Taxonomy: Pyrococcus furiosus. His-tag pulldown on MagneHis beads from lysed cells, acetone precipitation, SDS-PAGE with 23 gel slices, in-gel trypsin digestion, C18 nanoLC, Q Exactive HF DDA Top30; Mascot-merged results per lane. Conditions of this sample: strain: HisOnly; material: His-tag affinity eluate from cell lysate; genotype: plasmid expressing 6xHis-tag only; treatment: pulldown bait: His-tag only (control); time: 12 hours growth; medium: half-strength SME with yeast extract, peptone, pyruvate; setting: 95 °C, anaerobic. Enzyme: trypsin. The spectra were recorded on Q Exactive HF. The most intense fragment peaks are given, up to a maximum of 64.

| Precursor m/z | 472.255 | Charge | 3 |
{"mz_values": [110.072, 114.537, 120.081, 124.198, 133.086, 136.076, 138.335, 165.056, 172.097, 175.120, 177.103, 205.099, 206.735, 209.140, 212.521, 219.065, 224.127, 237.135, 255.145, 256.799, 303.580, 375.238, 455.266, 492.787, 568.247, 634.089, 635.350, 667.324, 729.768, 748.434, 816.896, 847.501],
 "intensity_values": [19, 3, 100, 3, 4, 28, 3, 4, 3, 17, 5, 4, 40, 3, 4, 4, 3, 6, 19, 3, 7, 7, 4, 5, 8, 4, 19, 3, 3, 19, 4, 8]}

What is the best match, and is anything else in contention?
FGPEHVIYPSLR
P(correct): 0.99

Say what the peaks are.
110.07 (immonium H) | 120.08 (immonium F) | 136.08 (immonium Y) | 175.12 (y1) | 177.10 (a2) | 205.10 (b2) | 209.14 (int(HV-CO)) | 237.14 (int(HV)) | 375.24 (y3) | 455.27 (y4-NH3) | 492.79 (y8^2) | 568.25 (b5) | 635.35 (y5) | 667.32 (b6) | 748.43 (y6) | 847.50 (y7)

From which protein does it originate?
CRISPR system Cmr subunit Cmr2 (cmr2, Q8U1S6), residues 264 to 275.